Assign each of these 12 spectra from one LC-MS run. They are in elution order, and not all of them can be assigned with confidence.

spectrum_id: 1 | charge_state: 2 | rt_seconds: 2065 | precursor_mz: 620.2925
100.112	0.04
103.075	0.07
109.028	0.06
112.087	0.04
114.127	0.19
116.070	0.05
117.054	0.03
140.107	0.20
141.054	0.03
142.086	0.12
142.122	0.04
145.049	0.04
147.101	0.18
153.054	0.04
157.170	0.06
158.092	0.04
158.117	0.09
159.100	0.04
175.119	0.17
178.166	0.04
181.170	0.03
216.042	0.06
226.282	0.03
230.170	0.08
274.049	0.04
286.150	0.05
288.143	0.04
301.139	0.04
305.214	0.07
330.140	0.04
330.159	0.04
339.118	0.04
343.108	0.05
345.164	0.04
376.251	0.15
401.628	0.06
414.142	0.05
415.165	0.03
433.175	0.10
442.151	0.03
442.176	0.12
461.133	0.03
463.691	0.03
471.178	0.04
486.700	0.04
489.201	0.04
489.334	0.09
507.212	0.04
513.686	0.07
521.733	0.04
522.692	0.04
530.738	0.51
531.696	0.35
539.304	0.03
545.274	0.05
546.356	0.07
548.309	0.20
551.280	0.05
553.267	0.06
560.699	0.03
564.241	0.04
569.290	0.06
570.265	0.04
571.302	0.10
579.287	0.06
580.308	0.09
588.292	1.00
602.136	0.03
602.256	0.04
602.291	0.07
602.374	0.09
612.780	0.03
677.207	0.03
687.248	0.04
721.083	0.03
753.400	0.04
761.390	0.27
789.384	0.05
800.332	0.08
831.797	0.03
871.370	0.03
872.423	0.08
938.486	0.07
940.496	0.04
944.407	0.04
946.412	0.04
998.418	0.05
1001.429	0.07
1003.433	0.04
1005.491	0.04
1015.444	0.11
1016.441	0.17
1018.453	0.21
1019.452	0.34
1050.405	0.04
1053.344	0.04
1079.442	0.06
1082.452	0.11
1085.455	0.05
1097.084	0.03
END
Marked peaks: y1 175.119; b1 376.251; b2 489.334; b3 546.356; b4 789.384; y1-NH3 158.092; y2-H2O 286.150; y5-CH4SO 687.248; y6-CH4SO 800.332; b5-CH4SO 872.423; a4 761.390; p-H3PO4++ 571.302; p-CH4SO++ 588.292; Imm-R-NH3 112.087; Imm-Y(ph) 216.042; whole tag 305.214
Top candidate: [TMTpro]-ALGY[Phospho]M[Oxidation]ER
P(correct): 90%
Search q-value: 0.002 | Observed mass: 1238.570 Da | Order not fixed by the main ion series: M5-E6

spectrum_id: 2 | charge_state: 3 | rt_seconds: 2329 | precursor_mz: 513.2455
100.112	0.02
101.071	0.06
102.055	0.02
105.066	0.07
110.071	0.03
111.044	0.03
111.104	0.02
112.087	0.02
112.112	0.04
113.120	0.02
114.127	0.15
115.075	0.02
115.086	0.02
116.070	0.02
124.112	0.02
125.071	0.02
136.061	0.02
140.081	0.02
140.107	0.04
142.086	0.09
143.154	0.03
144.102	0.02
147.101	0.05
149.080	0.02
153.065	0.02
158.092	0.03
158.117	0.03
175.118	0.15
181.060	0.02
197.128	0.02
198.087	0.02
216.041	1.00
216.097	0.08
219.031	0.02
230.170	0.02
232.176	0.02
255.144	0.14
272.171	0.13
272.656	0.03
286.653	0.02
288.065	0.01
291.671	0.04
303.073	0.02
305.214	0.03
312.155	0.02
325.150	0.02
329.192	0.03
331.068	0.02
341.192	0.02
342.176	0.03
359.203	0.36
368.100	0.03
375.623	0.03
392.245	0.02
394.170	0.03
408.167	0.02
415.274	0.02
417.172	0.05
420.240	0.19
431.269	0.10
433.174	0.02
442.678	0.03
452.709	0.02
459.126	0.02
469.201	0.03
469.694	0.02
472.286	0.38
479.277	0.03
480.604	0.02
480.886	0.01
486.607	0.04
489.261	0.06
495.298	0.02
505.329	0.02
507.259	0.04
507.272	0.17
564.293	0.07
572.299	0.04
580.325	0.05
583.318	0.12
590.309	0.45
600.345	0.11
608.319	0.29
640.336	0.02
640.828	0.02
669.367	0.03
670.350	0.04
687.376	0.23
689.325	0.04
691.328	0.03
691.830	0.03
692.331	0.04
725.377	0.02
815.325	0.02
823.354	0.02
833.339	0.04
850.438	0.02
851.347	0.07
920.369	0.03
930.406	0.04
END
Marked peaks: y1 175.118; y2 272.171; y3 359.203; y4 472.286; y5 600.345; y6 687.376; y7 930.406; b1 420.240; b2 507.272; b3 608.319; b4 851.347; y1-NH3 158.092; y2-NH3 255.144; y3-H2O 341.192; y3-NH3 342.176; y5-NH3 583.318; y5-H2O++ 291.671; y6-H2O 669.367; y6-NH3 670.350; b2-H2O 489.261; b3-H2O 590.309; b4-H2O 833.339; b5-H2O 920.369; a1 392.245; a2 479.277; a3 580.325; a4 823.354; SQ-H2O internal 198.087; SQ internal 216.097; Y[Phospho]S-CO internal 303.073; Y[Phospho]S internal 331.068; Y[Phospho]SQ internal 459.126; Imm-Q 101.071; Imm-R-NH3 112.087; Imm-Y(ph) 216.041; whole tag 305.214
Top candidate: [TMTpro]-DSTY[Phospho]SQLSPR
P(correct): 99%
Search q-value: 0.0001 | Observed mass: 1536.715 Da | Order not fixed by the main ion series: none

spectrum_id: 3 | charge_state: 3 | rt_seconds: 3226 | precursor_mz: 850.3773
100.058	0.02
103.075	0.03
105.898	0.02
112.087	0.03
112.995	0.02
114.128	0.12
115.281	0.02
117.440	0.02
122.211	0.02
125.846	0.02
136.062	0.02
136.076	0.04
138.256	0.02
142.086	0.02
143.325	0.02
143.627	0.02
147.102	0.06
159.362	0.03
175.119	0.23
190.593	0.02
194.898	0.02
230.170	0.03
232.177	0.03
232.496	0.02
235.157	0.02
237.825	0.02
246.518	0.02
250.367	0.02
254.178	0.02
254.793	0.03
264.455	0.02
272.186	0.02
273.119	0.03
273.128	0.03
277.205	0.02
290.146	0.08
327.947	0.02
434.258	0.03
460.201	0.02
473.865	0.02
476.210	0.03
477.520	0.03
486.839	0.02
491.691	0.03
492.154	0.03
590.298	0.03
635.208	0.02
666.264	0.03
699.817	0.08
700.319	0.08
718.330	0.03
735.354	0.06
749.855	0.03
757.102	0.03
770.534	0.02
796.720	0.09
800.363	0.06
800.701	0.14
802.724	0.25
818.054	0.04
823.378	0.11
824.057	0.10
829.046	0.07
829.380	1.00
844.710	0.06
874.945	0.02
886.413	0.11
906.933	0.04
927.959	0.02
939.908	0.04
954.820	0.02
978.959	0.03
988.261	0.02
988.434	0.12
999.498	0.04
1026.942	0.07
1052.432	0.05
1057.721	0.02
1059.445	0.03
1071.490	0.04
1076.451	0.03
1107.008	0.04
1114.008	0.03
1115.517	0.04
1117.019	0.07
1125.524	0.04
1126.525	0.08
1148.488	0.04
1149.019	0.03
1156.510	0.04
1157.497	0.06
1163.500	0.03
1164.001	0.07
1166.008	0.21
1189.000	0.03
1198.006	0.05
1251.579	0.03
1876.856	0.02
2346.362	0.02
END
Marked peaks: y1 175.119; y2 290.146; y9 1052.432; b1 434.258; b5 886.413; b6 999.498; b8++ 699.817; y2-NH3 273.119; y9-CH4SO 988.434; p-CH4SO+++ 829.046; p-NH3+++ 844.710; Imm-R-NH3 112.087; Imm-Y 136.076; b8++ isotope 700.319
Top candidate: [TMTpro]-ESSYDIY[Phospho]RVPSSQSM[Oxidation]EDR
P(correct): 90%
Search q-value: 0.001 | Observed mass: 2548.110 Da | Order not fixed by the main ion series: S2-D5, Y7-R8, P10-E16

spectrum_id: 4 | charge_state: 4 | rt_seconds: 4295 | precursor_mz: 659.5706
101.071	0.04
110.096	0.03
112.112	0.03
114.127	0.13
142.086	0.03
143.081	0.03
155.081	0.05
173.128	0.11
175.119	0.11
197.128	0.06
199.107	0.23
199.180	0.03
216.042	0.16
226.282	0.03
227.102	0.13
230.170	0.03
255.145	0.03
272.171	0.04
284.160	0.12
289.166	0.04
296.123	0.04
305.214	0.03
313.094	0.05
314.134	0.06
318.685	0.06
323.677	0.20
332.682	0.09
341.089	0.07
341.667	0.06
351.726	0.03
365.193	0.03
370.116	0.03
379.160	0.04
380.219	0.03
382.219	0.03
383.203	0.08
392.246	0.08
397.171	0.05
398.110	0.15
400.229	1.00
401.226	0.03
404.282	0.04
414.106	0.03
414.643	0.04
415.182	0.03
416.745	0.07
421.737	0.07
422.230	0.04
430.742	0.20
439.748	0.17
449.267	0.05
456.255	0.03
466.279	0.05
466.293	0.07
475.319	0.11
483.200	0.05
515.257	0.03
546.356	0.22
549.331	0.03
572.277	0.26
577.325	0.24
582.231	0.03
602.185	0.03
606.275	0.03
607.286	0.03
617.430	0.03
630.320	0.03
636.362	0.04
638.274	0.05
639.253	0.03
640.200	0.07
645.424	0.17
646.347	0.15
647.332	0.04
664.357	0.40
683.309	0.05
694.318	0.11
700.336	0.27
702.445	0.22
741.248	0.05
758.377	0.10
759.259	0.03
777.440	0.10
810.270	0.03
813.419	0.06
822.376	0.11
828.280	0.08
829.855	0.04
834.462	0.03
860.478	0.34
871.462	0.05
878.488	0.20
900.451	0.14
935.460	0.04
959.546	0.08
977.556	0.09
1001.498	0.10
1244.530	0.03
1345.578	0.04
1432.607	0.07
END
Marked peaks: y1 175.119; y3 400.229; y4 515.257; y5 572.277; y6 700.336; y7 813.419; y8 900.451; y9 1001.498; y10 1244.530; y11 1345.578; y12 1432.607; y14++ 829.855; b1 392.246; b2 449.267; b3 577.325; b4 664.357; b5 777.440; b6 878.488; b7 977.556; y3-H2O 382.219; y3-NH3 383.203; y6-NH3 683.309; y6-H2O++ 341.667; b4-H2O 646.347; b4-NH3 647.332; b6-H2O 860.478; b7-H2O 959.546; a3 549.331; a4 636.362; VP internal 197.128; PE-CO internal 199.107; PE internal 227.102; PES-H2O internal 296.123; PES internal 314.134; PEST internal 415.182; PESTY[Phospho]T internal 759.259; Imm-Q 101.071; Imm-Y(ph) 216.042; whole tag 305.214
Top candidate: [TMTpro]-SGQSLTVPESTY[Phospho]TSIQGDPQR
P(correct): 98%
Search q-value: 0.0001 | Observed mass: 2634.253 Da | Order not fixed by the main ion series: P8-E9, P19-Q20

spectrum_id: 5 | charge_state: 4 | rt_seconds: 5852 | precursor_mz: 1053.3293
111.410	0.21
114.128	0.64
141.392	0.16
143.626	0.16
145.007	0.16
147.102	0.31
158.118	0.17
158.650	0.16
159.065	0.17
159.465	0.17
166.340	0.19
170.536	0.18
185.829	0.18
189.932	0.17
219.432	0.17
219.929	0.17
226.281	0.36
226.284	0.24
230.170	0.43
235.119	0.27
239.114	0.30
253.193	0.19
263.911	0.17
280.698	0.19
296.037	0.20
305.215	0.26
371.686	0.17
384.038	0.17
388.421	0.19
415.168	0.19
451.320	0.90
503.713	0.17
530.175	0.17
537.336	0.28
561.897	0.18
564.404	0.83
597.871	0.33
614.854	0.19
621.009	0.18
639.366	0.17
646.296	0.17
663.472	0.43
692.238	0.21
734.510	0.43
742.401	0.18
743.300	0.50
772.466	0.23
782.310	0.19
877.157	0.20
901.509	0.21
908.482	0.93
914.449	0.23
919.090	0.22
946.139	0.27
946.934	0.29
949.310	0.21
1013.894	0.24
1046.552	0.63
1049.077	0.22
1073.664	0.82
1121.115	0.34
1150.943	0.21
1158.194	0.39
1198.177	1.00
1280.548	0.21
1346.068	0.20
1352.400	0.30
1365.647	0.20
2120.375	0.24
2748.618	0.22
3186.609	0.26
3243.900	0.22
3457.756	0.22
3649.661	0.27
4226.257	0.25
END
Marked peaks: y1 451.320; y2 564.404; y3 663.472; y4 734.510; y7 1073.664; y7++ 537.336; y13++ 908.482; b5++ 597.871; b8++ 919.090; b12++ 1198.177; b14+++ 877.157; b18+++ 1046.552; p-NH3++++ 1049.077; PHTYED internal 743.300; whole tag 305.215
Top candidate: [TMTpro]-SEQLK[TMTpro]PLK[TMTpro]TY[Phospho]VDPHTYEDPNQAVLK[TMTpro]
P(correct): 80%
Other candidates: [TMTpro]-SEQLK[TMTpro]PLK[TMTpro]TYVDPHTY[Phospho]EDPNQAVLK[TMTpro] (confidence 5%)
Positional isomers that this scan does not fully resolve.
Observed mass: 4209.288 Da

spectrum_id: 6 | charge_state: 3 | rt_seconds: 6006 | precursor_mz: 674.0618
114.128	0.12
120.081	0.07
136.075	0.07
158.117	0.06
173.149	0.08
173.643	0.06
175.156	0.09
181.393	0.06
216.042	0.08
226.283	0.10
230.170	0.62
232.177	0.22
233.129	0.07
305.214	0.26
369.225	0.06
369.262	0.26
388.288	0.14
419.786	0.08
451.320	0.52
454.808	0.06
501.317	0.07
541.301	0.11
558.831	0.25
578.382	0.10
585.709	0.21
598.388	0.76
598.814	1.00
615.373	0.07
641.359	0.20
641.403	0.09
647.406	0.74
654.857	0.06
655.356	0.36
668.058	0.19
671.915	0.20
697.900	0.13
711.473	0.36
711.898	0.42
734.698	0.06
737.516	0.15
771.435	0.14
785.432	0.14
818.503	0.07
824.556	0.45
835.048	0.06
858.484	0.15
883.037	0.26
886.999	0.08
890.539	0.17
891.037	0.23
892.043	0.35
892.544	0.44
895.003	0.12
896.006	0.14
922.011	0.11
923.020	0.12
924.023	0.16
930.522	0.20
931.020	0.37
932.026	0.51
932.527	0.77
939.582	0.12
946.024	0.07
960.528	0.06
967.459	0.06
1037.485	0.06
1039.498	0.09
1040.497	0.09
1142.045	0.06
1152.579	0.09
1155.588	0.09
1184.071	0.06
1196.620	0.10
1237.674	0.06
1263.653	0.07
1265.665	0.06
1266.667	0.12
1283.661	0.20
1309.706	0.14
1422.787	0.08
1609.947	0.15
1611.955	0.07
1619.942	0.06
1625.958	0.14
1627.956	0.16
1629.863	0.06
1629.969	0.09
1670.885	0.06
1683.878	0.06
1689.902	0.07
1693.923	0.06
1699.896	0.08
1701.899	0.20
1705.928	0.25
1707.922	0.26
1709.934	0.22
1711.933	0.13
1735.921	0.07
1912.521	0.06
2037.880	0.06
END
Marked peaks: y1 451.320; y2 598.388; y3 711.473; y4 824.556; y5 939.582; y7 1283.661; b1 737.516; b1++ 369.262; b2++ 419.786; b3++ 541.301; b4 1196.620; b4++ 598.814; b5 1309.706; b5++ 655.356; b6 1422.787; b6++ 711.898; b7++ 785.432; p-H3PO4+++ 641.403; p-H2O+++ 668.058; Imm-F 120.081; Imm-Y 136.075; Imm-Y(ph) 216.042; whole tag 305.214
Top candidate: [TMTpro]-K[TMTpro]TY[Phospho]DLLFK[TMTpro]
P(correct): 99%
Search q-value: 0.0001 | Observed mass: 2019.164 Da | Order not fixed by the main ion series: none

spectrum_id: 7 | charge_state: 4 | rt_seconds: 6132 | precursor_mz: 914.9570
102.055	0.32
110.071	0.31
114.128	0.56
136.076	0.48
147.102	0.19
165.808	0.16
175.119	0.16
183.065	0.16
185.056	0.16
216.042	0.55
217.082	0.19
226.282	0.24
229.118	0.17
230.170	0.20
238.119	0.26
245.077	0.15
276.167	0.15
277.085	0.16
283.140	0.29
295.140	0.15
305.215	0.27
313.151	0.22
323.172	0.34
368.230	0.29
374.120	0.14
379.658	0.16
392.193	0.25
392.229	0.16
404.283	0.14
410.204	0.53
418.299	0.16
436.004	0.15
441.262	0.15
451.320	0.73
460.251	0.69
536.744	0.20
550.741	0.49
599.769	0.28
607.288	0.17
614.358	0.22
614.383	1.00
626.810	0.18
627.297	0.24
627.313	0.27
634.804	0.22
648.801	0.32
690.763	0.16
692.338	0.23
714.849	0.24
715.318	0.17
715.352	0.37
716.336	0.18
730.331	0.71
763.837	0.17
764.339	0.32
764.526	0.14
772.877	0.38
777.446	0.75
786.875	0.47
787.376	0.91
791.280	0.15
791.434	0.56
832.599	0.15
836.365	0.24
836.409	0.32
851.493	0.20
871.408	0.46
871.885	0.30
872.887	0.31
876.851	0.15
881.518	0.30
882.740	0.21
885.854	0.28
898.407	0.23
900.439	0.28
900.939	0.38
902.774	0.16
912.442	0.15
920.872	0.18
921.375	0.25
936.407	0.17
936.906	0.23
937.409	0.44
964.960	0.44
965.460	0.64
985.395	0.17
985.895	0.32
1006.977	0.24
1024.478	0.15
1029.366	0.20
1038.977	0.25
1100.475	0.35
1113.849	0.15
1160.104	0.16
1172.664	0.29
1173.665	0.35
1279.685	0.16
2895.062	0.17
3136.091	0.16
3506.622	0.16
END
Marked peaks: y1 451.320; y2 614.383; y3 777.446; y7 1172.664; y11++ 791.434; b1 404.283; b7 1100.475; b7++ 550.741; b9++ 648.801; b10++ 730.331; b11++ 786.875; b12++ 836.409; b13++ 900.439; b14++ 964.960; PAN internal 283.140; PQS-H2O internal 295.140; PQS internal 313.151; PPQ internal 323.172; PPQS internal 410.204; Imm-E 102.055; Imm-H 110.071; Imm-Y 136.076; Imm-Y(ph) 216.042; whole tag 305.215; b13++ isotope 900.939; b14++ isotope 965.460; y7 isotope 1173.665
Top candidate: [TMTpro]-VSGDY[Phospho]GHPVYIVQEM[Oxidation]PPQSPANIYYK[TMTpro]
P(correct): 99%
Observed mass: 3655.799 Da | Order not fixed by the main ion series: S2-H7, P8-V9, P16-S19, P20-I23

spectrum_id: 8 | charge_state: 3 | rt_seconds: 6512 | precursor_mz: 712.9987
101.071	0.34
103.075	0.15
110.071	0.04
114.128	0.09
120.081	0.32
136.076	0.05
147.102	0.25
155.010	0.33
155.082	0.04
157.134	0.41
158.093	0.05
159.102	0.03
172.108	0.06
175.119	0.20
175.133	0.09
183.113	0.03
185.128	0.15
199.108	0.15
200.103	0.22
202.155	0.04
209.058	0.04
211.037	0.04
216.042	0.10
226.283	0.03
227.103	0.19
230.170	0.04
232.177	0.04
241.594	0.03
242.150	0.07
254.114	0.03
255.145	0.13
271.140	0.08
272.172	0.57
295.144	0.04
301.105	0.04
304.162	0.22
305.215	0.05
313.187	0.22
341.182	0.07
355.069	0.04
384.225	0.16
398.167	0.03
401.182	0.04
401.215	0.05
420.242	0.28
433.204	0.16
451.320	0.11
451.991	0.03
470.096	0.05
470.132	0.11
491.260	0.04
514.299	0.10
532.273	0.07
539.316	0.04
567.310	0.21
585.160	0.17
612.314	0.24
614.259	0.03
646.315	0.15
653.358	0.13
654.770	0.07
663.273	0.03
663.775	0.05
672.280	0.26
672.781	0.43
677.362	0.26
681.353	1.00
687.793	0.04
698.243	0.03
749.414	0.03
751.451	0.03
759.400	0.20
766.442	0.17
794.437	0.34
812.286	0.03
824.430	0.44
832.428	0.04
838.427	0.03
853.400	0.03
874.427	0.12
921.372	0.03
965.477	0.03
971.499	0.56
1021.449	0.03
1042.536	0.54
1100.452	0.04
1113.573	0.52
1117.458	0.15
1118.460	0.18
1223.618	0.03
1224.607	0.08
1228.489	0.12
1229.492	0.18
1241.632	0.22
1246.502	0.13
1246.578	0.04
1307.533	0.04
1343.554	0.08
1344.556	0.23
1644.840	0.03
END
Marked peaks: y1 175.119; y2 304.162; y3 433.204; y4 532.273; y5 646.315; y6 759.400; y7 874.427; y8 1117.458; y9 1246.502; y10 1343.554; y10++ 672.280; b1 420.242; b2 567.310; b3 681.353; b4 794.437; y1-NH3 158.093; y9-H2O 1228.489; y10-H2O++ 663.273; a2 539.316; a3 653.358; a4 766.442; PEY[Phospho] internal 470.132; PEY[Phospho]D internal 585.160; PEY[Phospho]DL internal 698.243; PEY[Phospho]DLN internal 812.286; Imm-F 120.081; Imm-Y 136.076; Imm-Y(ph) 216.042; whole tag 305.215; y10-H2O++ isotope 663.775; y8 isotope 1118.460; y9-H2O isotope 1229.492
Top candidate: [TMTpro]-DFNLPEY[Phospho]DLNVEER
P(correct): 99%
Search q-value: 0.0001 | Observed mass: 2135.974 Da | Order not fixed by the main ion series: none

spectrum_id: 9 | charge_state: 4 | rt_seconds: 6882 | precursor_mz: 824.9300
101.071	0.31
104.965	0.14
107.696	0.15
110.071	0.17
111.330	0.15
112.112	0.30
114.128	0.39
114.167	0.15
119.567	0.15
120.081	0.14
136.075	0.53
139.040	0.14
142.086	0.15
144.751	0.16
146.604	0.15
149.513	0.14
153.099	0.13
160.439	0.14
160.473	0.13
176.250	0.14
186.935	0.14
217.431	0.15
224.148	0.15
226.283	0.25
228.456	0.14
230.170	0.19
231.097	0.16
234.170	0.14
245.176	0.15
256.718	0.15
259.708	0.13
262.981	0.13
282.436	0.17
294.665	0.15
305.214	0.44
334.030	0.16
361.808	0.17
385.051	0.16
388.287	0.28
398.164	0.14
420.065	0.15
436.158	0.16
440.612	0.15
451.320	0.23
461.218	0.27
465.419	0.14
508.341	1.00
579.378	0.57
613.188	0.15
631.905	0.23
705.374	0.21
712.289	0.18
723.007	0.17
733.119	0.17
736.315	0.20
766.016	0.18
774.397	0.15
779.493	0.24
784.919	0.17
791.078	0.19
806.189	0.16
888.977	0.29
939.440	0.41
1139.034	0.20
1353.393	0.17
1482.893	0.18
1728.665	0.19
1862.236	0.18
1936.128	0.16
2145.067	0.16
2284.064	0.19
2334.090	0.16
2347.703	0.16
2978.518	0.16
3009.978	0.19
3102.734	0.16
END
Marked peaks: y1 451.320; y2 508.341; y3 579.378; y5 779.493; b4 705.374; b6 939.440; b13++ 1139.034; b5-H2O 774.397; Imm-Q 101.071; Imm-Y 136.075; whole tag 305.214
Top candidate: [TMTpro]-AEAESM[Oxidation]YQIK[TMTpro]Y[Phospho]EELQSLAGK[TMTpro]
P(correct): 50%
Other candidates: [TMTpro]-AEAESM[Oxidation]Y[Phospho]QIK[TMTpro]YEELQSLAGK[TMTpro] (confidence 40%)
Positional isomers that this scan does not fully resolve.
Observed mass: 3295.691 Da

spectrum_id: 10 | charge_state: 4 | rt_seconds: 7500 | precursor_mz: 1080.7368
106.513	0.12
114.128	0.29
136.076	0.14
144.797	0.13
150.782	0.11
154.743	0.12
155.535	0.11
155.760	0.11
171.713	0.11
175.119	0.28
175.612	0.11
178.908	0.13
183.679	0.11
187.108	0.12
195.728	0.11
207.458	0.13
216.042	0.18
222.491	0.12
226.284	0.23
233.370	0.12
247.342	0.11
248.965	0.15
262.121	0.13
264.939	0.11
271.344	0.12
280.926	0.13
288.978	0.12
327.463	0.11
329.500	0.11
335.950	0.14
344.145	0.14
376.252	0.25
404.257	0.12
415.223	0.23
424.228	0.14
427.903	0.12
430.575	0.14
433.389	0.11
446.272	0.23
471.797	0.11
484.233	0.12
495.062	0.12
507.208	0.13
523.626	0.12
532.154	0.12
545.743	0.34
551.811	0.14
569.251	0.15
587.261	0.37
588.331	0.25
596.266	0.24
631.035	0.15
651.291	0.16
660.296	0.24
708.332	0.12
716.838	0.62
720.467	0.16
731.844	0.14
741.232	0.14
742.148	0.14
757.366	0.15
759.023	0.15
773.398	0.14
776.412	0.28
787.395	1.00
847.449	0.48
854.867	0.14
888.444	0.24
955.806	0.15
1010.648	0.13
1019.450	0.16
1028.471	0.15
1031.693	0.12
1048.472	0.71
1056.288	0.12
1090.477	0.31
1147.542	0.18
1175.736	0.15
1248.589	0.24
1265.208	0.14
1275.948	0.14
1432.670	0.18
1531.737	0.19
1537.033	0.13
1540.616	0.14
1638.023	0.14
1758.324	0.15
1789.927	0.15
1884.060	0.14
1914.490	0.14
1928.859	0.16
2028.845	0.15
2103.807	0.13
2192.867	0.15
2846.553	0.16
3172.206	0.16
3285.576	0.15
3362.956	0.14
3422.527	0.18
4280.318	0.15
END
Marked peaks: y1 175.119; y4 446.272; y7 787.395; y8 888.444; y9 1048.472; y10 1147.542; y11 1248.589; b1 376.252; b3 588.331; b5 776.412; b6 847.449; b7 1090.477; b10 1432.670; b11 1531.737; LDD internal 344.145; YLDD internal 507.208; Imm-Y 136.076; Imm-Y(ph) 216.042
Top candidate: [TMTpro]-APDSTAY[Phospho]TQLVYLDDVEQSGSEC[Carbamidomethyl]GTTVC[Carbamidomethyl]TPEDSALR
P(correct): 90%
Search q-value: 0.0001 | Observed mass: 4318.918 Da | Order not fixed by the main ion series: P2-D3, S4-T5, T8-L10, Y12-T25, P30-D32, S33-L35

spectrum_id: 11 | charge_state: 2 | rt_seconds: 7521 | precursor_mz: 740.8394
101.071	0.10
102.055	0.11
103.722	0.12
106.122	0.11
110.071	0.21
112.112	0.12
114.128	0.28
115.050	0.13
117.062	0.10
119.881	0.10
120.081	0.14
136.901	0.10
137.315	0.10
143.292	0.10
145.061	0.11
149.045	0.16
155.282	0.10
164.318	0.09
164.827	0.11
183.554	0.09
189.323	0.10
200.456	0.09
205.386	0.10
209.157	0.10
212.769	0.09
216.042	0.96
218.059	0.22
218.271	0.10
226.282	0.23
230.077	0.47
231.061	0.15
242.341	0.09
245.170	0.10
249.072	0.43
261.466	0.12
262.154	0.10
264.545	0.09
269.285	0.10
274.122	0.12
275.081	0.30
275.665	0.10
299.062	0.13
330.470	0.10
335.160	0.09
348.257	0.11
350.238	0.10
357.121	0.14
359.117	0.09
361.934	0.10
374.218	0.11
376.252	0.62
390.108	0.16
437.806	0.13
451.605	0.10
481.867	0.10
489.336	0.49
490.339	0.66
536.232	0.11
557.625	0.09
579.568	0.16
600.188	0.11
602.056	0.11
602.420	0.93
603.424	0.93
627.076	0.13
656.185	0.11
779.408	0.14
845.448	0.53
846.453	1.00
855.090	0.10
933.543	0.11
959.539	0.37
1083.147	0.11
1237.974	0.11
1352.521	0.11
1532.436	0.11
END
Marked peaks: y2 249.072; b1 376.252; b2 489.336; b3 602.420; b4 845.448; y2-H2O 231.061; a1 348.257; GGD internal 230.077; C[Carbamidomethyl]GG internal 275.081; C[Carbamidomethyl]GGD internal 390.108; Imm-Y(ph) 216.042
Top candidate: [TMTpro]-ALLY[Phospho]LC[Carbamidomethyl]GGDD
P(correct): 99%
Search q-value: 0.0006 | Observed mass: 1479.664 Da | Order not fixed by the main ion series: L5-G8

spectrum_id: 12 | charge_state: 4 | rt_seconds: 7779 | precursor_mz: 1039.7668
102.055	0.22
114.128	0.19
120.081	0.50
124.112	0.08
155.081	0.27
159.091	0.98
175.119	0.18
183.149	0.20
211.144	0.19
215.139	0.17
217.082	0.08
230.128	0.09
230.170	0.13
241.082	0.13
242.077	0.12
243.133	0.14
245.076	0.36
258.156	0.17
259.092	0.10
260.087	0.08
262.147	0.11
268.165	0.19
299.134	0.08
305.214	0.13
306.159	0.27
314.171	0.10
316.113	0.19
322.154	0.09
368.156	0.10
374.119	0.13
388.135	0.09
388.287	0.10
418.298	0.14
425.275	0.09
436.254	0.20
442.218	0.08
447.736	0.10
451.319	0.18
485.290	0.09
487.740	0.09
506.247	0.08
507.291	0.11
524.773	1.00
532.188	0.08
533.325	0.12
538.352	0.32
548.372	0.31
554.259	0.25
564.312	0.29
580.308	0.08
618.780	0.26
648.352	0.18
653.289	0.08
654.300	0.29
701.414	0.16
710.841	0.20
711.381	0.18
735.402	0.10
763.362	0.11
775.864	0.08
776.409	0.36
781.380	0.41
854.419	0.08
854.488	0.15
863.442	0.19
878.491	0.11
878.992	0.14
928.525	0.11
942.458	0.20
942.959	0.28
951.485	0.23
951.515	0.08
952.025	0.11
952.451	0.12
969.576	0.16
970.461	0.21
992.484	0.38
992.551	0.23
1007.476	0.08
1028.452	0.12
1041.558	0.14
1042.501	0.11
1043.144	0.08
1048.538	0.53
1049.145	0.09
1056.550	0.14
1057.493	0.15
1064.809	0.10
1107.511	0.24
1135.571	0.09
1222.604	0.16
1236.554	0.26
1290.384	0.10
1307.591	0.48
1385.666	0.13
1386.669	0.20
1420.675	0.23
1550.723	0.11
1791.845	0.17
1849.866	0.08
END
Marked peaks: y1 451.319; y2 538.352; y3 781.380; y4++ 447.736; y5 951.485; y6 1048.538; y6++ 524.773; y7 1135.571; y8 1222.604; y9 1385.666; y15++ 942.458; b1 418.298; b2 533.325; b3 648.352; b4 776.409; b5 863.442; b6 992.484; b7 1107.511; b8 1236.554; b9 1307.591; b10 1420.675; b13 1791.845; GPL internal 268.165; PGSG internal 299.134; EAL internal 314.171; DEA internal 316.113; EDE internal 374.119; PLIT internal 425.275; Imm-E 102.055; whole tag 305.214; y15++ isotope 942.959; y9 isotope 1386.669
Top candidate: [TMTpro]-LDDQSEDEALELEGPLITPGSGSIYSSPGLY[Phospho]SK[TMTpro]
P(correct): 99%
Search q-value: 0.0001 | Observed mass: 4155.038 Da | Order not fixed by the main ion series: E11-E13, G14-T18, P19-I24

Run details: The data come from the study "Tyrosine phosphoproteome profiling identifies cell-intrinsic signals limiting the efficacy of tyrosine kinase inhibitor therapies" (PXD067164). The sample originates from Homo sapiens. Tyrosine phosphoproteome profiling of tyrosine kinase-driven non-small cell lung cancer cell lines that are tolerant or sensitive to genotype-matched kinase inhibitors (MET, ALK, EGFR), comparing basal and inhibitor-treated phosphotyrosine signaling. Each run is one TMTpro multiplex combining several cell lines and treatment conditions for one driver kinase. Conditions of this sample: material: cultured cancer cells; medium: RPMI-1640 with 10% FBS; extract: phosphotyrosine peptide immunoprecipitation then Fe-NTA enrichment. Peptides were generated by digestion with trypsin. Instrument: Orbitrap Exploris 480, HCD.